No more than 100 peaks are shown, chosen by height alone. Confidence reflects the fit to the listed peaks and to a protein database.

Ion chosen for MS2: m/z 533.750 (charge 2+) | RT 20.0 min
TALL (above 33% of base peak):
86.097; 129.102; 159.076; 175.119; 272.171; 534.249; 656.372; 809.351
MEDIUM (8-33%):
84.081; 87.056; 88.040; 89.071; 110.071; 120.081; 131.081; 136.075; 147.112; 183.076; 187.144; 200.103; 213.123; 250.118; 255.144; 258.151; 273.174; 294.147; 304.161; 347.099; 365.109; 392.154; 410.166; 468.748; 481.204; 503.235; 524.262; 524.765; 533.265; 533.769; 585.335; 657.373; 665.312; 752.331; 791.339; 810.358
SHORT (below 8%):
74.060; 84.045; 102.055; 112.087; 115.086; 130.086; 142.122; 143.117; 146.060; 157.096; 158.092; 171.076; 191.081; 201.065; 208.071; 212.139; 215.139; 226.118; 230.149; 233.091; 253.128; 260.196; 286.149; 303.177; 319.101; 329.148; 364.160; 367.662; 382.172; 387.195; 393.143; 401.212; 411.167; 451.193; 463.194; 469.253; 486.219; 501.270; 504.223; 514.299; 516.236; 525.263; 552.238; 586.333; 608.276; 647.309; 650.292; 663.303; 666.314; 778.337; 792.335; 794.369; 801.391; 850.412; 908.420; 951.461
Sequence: SAVGSGSW(diox)QR (confidence 90%)
PTMs: dioxidation on W8
Calculated monoisotopic mass: 1065.4839 Da
Bonds covered: 6 of 9
Species: Rattus norvegicus
Precursor neutral mass: 1065.485 Da
Peak labels: 84.05 [immonium Q-NH3]; 112.09 [immonium R-NH3]; 131.08 [a2]; 158.09 [y1-NH3]; 159.08 [b2]; 175.12 [y1]; 230.15 [a3]; 286.15 [y2-NH3]; 303.18 [y2]; 367.66 [y6-H2O++]; 503.24 [y3-H2O]; 504.22 [y3-NH3]; 608.28 [y4]; 752.33 [y6]; 791.34 [y7-H2O]; 809.35 [y7]; 810.36 [y7 isotope]; 908.42 [y8]

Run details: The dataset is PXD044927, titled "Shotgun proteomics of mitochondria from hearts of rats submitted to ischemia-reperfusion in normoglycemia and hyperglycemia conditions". Sample from Rattus norvegicus. Digestion protease: trypsin. Instrument of acquisition: Q Exactive HF.